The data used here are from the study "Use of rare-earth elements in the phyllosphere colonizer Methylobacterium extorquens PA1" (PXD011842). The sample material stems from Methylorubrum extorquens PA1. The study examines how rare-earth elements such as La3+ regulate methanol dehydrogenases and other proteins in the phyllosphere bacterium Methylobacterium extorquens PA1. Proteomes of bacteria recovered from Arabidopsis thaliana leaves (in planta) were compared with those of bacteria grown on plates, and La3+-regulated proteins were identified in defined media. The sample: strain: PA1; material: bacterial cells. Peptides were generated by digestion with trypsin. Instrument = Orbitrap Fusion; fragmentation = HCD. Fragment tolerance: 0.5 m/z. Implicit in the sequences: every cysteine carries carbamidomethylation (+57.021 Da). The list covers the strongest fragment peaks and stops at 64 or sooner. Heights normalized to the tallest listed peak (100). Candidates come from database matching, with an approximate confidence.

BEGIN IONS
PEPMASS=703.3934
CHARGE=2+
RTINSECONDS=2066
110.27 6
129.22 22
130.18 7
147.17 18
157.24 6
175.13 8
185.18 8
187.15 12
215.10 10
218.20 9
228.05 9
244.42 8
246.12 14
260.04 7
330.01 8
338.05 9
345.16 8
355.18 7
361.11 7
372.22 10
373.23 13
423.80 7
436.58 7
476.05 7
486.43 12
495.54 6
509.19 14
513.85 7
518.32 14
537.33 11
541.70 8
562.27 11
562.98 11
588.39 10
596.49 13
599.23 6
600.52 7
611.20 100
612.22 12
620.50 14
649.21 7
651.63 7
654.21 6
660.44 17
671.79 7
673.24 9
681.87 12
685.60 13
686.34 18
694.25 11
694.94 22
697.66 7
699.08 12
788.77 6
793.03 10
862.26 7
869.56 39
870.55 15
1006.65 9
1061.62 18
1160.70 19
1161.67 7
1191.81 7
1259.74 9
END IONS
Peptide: TLGQHPDGAALVVK - firm
Calculated monoisotopic mass: 1404.7725 Da | Precursor mass error: -0.2 ppm | Intensity explained: 34% | Bonds covered: 7 of 13 | Protein: DNA topoisomerase 1 (topA, A0AAX3WAC4) | Protein positions: 792-805 | Protein's organism: Methylorubrum extorquens | Observed mass: 1404.772 Da
Peak annotations:
mz,ion
869.56,y9
129.22,y1-H2O
1160.70,b12
1061.62,b11
147.17,y1
870.55,y9 13C
246.12,y2
596.49,y12^2
187.15,a2
537.33,b5
694.25,prec-H2O^2
215.10,b2
372.22,a4
1006.65,y10
1259.74,b13
345.16,y3
1191.81,y12
600.52,y6
1161.67,b12 13C
110.27,imm. H